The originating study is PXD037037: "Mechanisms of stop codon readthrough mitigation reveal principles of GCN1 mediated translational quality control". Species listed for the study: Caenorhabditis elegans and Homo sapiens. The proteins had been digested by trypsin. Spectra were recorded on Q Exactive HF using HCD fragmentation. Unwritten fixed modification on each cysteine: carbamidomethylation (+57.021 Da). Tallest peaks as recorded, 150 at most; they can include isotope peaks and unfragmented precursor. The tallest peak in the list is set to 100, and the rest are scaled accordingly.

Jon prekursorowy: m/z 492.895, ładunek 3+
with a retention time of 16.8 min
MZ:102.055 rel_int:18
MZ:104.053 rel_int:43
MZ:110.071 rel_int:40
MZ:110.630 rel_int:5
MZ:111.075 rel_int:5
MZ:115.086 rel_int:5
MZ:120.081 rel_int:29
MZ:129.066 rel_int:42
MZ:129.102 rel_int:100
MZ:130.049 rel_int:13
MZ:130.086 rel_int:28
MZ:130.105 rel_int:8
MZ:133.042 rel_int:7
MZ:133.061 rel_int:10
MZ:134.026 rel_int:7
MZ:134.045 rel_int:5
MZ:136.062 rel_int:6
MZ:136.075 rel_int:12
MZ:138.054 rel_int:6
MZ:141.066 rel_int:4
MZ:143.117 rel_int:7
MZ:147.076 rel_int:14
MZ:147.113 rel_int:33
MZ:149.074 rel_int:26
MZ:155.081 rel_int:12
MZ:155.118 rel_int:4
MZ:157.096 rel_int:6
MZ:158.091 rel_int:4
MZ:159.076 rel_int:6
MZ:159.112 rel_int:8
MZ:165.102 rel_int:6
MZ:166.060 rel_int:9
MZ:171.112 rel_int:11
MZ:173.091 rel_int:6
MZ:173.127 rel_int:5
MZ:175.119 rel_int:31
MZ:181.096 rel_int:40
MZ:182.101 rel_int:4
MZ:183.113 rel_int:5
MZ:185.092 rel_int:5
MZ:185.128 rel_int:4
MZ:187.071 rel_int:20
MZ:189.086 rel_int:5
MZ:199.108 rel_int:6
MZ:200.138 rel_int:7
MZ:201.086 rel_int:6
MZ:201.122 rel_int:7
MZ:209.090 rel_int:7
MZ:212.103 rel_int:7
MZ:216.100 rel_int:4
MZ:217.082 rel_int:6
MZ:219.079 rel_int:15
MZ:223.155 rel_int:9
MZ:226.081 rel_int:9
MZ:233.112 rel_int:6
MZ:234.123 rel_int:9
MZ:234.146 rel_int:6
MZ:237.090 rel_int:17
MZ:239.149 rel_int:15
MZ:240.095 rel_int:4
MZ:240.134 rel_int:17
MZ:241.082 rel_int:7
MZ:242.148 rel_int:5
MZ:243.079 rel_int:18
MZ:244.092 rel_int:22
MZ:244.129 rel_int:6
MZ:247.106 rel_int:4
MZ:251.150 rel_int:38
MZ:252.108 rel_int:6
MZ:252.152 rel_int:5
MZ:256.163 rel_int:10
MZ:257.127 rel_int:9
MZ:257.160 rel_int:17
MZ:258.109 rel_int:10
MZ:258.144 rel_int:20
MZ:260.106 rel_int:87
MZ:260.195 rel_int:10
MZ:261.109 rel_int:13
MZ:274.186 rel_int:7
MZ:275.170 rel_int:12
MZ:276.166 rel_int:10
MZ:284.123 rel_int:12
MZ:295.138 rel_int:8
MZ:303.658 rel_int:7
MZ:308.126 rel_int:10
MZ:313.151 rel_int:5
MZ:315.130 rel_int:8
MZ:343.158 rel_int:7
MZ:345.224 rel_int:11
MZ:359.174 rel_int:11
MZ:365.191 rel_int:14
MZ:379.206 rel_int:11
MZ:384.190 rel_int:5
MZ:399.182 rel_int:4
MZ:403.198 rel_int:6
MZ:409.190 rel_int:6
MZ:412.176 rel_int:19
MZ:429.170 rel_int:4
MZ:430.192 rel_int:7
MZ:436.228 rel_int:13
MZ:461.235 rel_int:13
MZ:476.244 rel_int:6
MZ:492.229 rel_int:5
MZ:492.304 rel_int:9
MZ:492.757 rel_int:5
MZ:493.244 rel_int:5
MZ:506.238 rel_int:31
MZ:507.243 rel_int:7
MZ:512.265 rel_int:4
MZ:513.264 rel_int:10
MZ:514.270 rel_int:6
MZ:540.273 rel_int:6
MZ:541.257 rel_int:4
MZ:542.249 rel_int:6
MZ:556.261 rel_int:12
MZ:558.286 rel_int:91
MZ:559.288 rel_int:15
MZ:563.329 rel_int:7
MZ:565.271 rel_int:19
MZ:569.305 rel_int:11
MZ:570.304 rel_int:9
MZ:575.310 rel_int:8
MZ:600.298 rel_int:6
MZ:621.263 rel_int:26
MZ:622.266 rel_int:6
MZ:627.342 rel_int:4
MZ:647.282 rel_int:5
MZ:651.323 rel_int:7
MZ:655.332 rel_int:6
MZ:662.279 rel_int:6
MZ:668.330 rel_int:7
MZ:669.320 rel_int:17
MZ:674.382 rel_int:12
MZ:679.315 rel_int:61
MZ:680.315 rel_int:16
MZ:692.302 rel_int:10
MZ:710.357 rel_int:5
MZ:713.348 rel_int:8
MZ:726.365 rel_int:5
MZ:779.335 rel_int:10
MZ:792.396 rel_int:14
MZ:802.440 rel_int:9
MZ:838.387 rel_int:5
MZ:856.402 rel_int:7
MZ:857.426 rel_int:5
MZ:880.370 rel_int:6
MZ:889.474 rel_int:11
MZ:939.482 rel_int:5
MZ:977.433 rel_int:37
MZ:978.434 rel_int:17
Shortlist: unassigned
Neutral mass: 1475.663 Da